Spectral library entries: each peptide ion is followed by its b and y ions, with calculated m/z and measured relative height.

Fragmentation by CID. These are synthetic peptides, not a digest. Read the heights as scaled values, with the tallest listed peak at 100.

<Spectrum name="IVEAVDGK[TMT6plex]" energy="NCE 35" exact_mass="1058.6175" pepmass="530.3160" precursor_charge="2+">
<Mz>213.160 324.200 342.202 359.718 376.276 413.239 424.240 433.297 473.774 512.308 548.324 627.335 647.393 684.356 718.430 847.472</Mz>
<abundance>7.0 2.0 7.0 2.0 20.0 19.0 17.0 31.0 8.0 100.0 61.0 23.0 15.0 5.0 12.0 9.0</abundance>
<assignment>"b2" "y4++" "b3" "y5++" "y1" "b4" "y6++" "y2" "y7++" "b5" "y3" "b6" "y4" "b7" "y5" "y6"</assignment>
</Spectrum>

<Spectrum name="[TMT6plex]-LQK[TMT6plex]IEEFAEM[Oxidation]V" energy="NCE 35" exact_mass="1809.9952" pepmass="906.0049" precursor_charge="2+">
<Mz>343.254 394.164 471.313 535.852 600.374 612.270 673.908 709.426 734.881 741.312 773.948 828.571 847.465 870.355 941.655 1070.697 1199.740 1346.808 1417.846 1468.755 1546.888</Mz>
<abundance>3.4 1.7 5.2 8.6 15.5 3.4 22.4 37.9 5.2 3.4 100.0 6.9 51.7 1.7 8.6 8.6 12.1 8.6 10.3 1.7 8.6</abundance>
<assignment>"b1" "y3" "b2" "b5++" "b6++" "y5" "b7++" "b8++" "y10++" "y6" "b9++" "b3" "b10++" "y7" "b4" "b5" "b6" "b7" "b8" "y10" "b9"</assignment>
</Spectrum>

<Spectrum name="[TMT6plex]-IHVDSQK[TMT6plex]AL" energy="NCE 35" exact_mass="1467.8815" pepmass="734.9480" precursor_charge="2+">
<Mz>343.254 344.731 445.761 455.253 480.313 560.397 563.825 579.382 633.882 669.401 688.456 694.409 775.488 781.441 890.514 909.499 989.583 1126.642</Mz>
<abundance>35.0 2.0 1.0 2.0 30.0 12.0 30.0 22.0 41.0 85.0 11.0 98.0 100.0 4.0 55.0 6.0 35.0 74.0</abundance>
<assignment>"b1" "y4++" "y6++" "b6++" "b2" "y3" "y8++" "b3" "b7++" "b8++" "y4" "b4" "y5" "b5" "y6" "b6" "y7" "y8"</assignment>
</Spectrum>

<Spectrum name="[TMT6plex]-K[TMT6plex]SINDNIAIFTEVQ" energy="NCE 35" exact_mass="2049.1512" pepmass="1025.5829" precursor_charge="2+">
<Mz>476.235 587.428 622.374 623.304 657.893 714.435 736.388 787.969 807.425 838.493 901.587 903.014 952.548 1130.657 1243.741 1314.778 1427.862 1574.931 1675.978 1805.021</Mz>
<abundance>1.0 4.0 20.0 3.0 59.0 80.0 1.0 52.0 1.0 16.0 3.0 84.0 100.0 4.0 15.0 18.0 30.0 8.0 1.0 2.0</abundance>
<assignment>"y4" "b1" "b7++" "y5" "b8++" "b9++" "y6" "b10++" "y7" "b11++" "b4" "b12++" "b13++" "b6" "b7" "b8" "b9" "b10" "b11" "b12"</assignment>
</Spectrum>

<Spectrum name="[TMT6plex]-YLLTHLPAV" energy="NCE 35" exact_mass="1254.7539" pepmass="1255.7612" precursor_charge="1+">
<Mz>506.318 619.402 720.449 857.508 970.592 1138.682</Mz>
<abundance>3.0 6.0 11.0 41.0 100.0 7.0</abundance>
<assignment>"b2" "b3" "b4" "b5" "b6" "b8"</assignment>
</Spectrum>

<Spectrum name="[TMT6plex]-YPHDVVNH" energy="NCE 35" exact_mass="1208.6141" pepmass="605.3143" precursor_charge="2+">
<Mz>270.120 369.188 371.690 393.234 421.224 468.257 470.758 490.286 527.780 583.283 627.345 742.372 817.395 841.441 940.509 1054.552</Mz>
<abundance>34.0 17.0 25.0 32.0 45.0 45.0 36.0 4.0 54.0 36.0 13.0 87.0 34.0 56.0 100.0 91.0</abundance>
<assignment>"y2" "y3" "b4++" "b1" "b5++" "y4" "b6++" "b2" "b7++" "y5" "b3" "b4" "y7" "b5" "b6" "b7"</assignment>
</Spectrum>

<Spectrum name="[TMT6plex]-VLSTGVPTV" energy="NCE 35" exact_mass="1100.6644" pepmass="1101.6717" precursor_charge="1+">
<Mz>329.239 442.323 529.355 630.402 687.424 786.492 883.545 984.593</Mz>
<abundance>1.0 4.0 4.0 5.0 33.0 100.0 1.0 6.0</abundance>
<assignment>"b1" "b2" "b3" "b4" "b5" "b6" "b7" "b8"</assignment>
</Spectrum>

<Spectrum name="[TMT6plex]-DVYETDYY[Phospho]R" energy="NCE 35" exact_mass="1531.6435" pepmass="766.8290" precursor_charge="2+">
<Mz>345.197 418.149 444.266 463.668 581.212 607.329 696.239 736.371 797.287 837.419 926.329 952.446 1089.392 1115.509 1188.461 1358.539</Mz>
<abundance>27.0 3.0 15.0 2.0 100.0 17.0 9.0 39.0 27.0 9.0 4.0 99.0 21.0 12.0 23.0 10.0</abundance>
<assignment>"b1" "y2" "b2" "y6++" "y3" "b3" "y4" "b4" "y5" "b5" "y6" "b6" "y7" "b7" "y8" "b8"</assignment>
</Spectrum>

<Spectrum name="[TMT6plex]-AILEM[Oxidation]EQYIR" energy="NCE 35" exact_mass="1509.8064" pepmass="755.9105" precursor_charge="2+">
<Mz>301.207 414.291 527.375 579.325 656.418 932.496</Mz>
<abundance>50.0 50.0 50.0 100.0 100.0 50.0</abundance>
<assignment>"b1" "b2" "b3" "y4" "b4" "b6"</assignment>
</Spectrum>

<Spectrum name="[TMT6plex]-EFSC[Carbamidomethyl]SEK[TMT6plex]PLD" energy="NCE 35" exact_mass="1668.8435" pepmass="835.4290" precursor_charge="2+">
<Mz>247.129 344.182 359.213 506.281 593.313 663.842 701.440 712.368 753.344 768.910 840.376 917.514 969.419 1077.545 1164.577 1311.645 1326.676 1423.729</Mz>
<abundance>1.0 5.0 15.0 10.0 5.0 100.0 30.0 21.0 4.0 71.0 2.0 6.0 33.0 5.0 16.0 10.0 10.0 1.0</abundance>
<assignment>"y2" "y3" "b1" "b2" "b3" "b7++" "y4" "b8++" "b4" "b9++" "b5" "y6" "b6" "y7" "y8" "y9" "b7" "b8"</assignment>
</Spectrum>

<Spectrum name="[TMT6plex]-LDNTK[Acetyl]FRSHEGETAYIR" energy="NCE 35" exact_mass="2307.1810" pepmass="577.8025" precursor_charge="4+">
<Mz>175.119 288.203 312.179 343.254 359.177 376.701 388.188 405.211 411.898 422.242 440.221 451.266 458.281 469.733 489.244 500.598 519.605 522.303 538.262 545.946 562.620 572.324 581.778 596.302 617.343 617.643 619.981 623.351 655.985 659.829 673.372 674.336 685.873 712.030 733.363 750.394 752.394 778.905 809.415 818.416 843.477 893.950 929.468 938.458 983.474 990.546 1011.000</Mz>
<abundance>3.0 7.0 2.0 3.0 2.0 20.0 2.0 2.0 4.0 2.0 3.0 37.0 17.0 6.0 10.0 66.0 36.0 30.0 6.0 19.0 90.0 11.0 7.0 22.0 19.0 10.0 7.0 39.0 2.0 10.0 9.0 12.0 100.0 8.0 26.0 11.0 9.0 4.0 32.0 8.0 19.0 4.0 4.0 5.0 2.0 1.0 2.0</abundance>
<assignment>"y1" "y2" "y5++" "b1" "y9+++" "y6++" "y10+++" "y7++" "b8+++" "b5++" "y11+++" "y3" "b2" "y8++" "y12+++" "b10+++" "b11+++" "y4" "y9++" "y13+++" "b12+++" "b3" "y10++" "b13+++" "b8++" "y15+++" "b14+++" "y5" "y16+++" "y11++" "b4" "b15+++" "b9++" "b16+++" "y12++" "b10++" "y6" "b11++" "y7" "y13++" "b5" "b13++" "b14++" "y8" "y16++" "b6" "b15++"</assignment>
</Spectrum>

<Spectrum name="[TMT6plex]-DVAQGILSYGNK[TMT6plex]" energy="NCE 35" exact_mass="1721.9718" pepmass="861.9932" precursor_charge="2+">
<Mz>345.197 376.276 444.266 490.319 515.303 547.340 604.845 640.364 643.361 700.383 710.403 797.435 813.467 910.520 926.551 1013.583 1023.604 1080.625 1176.646 1208.684 1233.668 1279.721 1347.711 1378.789</Mz>
<abundance>53.5 31.0 42.3 11.3 40.8 54.9 1.4 1.4 64.8 50.7 50.7 100.0 98.6 93.0 71.8 36.6 18.3 77.4 8.5 31.0 11.3 43.7 14.1 21.1</abundance>
<assignment>"b1" "y1" "b2" "y2" "b3" "y3" "y9++" "y10++" "b4" "b5" "y4" "y5" "b6" "y6" "b7" "b8" "y7" "y8" "b9" "y9" "b10" "y10" "b11" "y11"</assignment>
</Spectrum>